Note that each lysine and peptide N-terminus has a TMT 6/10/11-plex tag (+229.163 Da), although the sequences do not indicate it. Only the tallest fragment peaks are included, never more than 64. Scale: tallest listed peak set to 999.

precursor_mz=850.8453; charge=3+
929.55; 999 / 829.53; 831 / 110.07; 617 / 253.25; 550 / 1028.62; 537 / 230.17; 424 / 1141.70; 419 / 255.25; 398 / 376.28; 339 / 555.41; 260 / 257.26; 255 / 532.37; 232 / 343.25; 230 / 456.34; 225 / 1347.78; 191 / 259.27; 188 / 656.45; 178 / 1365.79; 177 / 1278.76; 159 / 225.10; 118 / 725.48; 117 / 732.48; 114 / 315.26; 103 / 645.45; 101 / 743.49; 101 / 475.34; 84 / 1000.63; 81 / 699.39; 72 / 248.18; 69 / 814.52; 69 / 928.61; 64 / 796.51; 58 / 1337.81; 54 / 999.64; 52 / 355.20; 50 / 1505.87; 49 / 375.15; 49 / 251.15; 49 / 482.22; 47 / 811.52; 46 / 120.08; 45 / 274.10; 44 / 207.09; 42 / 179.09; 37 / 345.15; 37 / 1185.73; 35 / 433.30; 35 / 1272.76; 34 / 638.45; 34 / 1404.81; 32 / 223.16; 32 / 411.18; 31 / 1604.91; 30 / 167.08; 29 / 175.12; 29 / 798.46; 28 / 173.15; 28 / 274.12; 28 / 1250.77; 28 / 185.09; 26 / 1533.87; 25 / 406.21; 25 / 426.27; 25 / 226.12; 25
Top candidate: IIVTSADVLHSWAVPSLGVK [99%]
Modifications: only the fixed ones
Cleavages seen: 18 of 19
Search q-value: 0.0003
Stretches of unproven order: A13-V14
Fragment ions:
- immonium H, 110.07
- internal-PS, 185.09
- internal-HS-H2O, 207.09
- internal-LH-CO, 223.16
- internal-HS, 225.10
- intact tag, 230.17
- internal-LH, 251.15
- internal-SAD, 274.10
- internal-SW, 274.12
- a1, 315.26
- b1, 343.25
- internal-SWA, 345.15
- internal-AVPS, 355.20
- internal-TSAD, 375.15
- y1, 376.28
- internal-HSW, 411.18
- b2, 456.34
- y2, 475.34
- internal-HSWA, 482.22
- y3, 532.37
- b3, 555.41
- b4-H2O, 638.45
- y4, 645.45
- b4, 656.45
- b5-H2O, 725.48
- y5, 732.48
- b5, 743.49
- b6-H2O, 796.51
- y6-H2O, 811.52
- b6, 814.52
- y6, 829.53
- b7, 929.55
- y8, 999.64
- a8, 1000.63
- b8, 1028.62
- b9, 1141.70
- y9, 1185.73
- a10, 1250.77
- y10, 1272.76
- b10, 1278.76
- a11, 1337.81
- b11-H2O, 1347.78
- b11, 1365.79
- y12-NH3, 1505.87
- b12-H2O, 1533.87
- b13-H2O, 1604.91

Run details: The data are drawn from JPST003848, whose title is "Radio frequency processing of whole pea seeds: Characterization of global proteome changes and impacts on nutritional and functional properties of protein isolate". The sample under study is from Lathyrus oleraceus subsp. oleraceus. The sample: material: seed protein isolate. Protease for the digest: trypsin. Acquisition instrument: Q Exactive.